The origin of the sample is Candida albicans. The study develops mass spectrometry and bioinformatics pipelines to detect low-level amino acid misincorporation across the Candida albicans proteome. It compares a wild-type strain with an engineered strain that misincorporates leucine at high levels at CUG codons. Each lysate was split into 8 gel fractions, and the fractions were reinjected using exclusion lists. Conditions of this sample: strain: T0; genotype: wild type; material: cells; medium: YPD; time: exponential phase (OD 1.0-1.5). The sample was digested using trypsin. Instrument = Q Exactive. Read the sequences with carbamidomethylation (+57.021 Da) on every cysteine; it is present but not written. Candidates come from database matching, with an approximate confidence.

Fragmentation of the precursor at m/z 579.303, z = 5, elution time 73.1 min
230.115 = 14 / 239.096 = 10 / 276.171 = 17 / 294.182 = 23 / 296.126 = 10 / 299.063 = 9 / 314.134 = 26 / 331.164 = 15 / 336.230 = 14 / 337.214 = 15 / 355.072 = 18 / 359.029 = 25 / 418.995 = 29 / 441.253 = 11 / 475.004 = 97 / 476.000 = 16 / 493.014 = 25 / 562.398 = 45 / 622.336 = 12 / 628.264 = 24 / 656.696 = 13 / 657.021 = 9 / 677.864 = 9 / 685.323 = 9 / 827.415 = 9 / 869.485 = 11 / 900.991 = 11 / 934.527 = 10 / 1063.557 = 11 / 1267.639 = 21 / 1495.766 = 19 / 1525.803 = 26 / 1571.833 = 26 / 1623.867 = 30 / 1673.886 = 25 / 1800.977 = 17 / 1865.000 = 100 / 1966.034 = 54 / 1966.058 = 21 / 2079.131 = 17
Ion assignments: 230.115 internal TGA | 276.171 y2-H2O | 294.182 y2 | 296.126 internal PTD-H2O | 314.134 internal PTD | 441.253 y3 | 622.336 y16+++ | 685.323 b7 | 934.527 y7 | 1063.557 y8 | 1267.639 y10 | 1495.766 y12 | 1623.867 y13 | 1865.000 y16 | 1966.034 y17 | 2079.131 y18
First choice: VSPTDQGELTGALKDLGFEKEHVFKF
Assignment confidence: very likely, 90%
PTMs: none
Monoisotopic mass: 2891.4705 Da
Explained intensity: 42%
Bonds covered: 11 of 25
Measured neutral mass: 2891.479 Da
Stretches of unproven order: V1-G7, G11-L13, D15-L16, G17-F18, K20-V23, K25-F26